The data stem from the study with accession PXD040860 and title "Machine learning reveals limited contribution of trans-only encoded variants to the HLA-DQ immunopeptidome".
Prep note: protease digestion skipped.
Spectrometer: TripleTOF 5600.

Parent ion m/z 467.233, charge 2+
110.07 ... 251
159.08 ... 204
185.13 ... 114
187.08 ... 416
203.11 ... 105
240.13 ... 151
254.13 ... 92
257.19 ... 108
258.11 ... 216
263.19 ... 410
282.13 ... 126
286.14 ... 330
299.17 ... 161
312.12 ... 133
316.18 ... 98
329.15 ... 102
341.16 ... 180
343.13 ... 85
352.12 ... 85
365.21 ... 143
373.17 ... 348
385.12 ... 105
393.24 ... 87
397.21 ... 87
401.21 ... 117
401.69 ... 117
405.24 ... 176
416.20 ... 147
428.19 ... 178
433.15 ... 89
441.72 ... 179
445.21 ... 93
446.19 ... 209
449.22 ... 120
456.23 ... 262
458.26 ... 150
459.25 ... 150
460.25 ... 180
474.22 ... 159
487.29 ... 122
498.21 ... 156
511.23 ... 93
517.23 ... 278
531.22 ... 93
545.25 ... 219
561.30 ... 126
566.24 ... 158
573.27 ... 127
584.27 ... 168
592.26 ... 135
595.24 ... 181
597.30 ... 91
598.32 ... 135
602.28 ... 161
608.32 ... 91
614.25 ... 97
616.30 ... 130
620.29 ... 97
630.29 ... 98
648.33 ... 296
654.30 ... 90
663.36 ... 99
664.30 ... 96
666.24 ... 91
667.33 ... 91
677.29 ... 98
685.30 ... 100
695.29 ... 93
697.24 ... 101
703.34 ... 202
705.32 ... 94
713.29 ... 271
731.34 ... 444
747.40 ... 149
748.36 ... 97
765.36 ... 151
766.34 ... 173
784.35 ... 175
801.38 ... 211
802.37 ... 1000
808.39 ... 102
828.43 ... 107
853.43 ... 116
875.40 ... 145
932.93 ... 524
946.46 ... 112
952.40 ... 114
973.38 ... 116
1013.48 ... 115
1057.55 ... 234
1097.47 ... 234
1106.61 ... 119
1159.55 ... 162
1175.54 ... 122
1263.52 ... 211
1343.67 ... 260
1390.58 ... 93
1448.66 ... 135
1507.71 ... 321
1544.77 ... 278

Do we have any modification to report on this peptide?
None.

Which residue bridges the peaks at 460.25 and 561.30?
Spacing 101.05 -> threonine (T), residue mass 101.05.

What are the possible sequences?
GEVSTQEAL
Confidence: 99%
Next best: none in contention

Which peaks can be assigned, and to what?
y4: 460.25
y5 +T: 561.30
y6 +S: 648.33
y7 +V: 747.40
b2 +GE: 187.08
b3 +V: 286.14
b4 +S: 373.17
b5 +T: 474.22
b6 +Q: 602.28
b7 +E: 731.34
b8 +A: 802.37
y6-H2O: 630.29
b5-H2O: 456.23
b6-H2O: 584.27
b7-H2O: 713.29
b8-H2O: 784.35
a2: 159.08
a7: 703.34
internal QEA: 329.15
internal STQE: 446.19

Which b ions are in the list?
b2, b3, b4, b5, b6, b7 and b8.

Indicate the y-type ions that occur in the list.
y4, y5, y6 and y7.